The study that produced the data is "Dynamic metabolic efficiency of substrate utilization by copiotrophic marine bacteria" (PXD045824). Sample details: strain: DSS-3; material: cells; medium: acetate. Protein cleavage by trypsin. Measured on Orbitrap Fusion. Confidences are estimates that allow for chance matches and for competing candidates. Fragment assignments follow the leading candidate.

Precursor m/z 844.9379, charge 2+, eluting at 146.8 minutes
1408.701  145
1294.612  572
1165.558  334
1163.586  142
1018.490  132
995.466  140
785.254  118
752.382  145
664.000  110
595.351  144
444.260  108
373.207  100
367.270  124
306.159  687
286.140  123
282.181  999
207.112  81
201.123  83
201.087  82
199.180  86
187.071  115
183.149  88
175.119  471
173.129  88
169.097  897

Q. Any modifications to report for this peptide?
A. No, none to report.

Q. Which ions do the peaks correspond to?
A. {"b3": 282.181, "b2": 169.097, "y2": 306.159, "y11": 1294.612, "y1": 175.119, "y10": 1165.558, "y6": 752.382, "b6": 595.351, "y8": 995.466, "int. AD": 187.071, "int. EA": 201.087}

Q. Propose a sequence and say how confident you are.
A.
1) PALIEAVQDIFADMR, probability 99%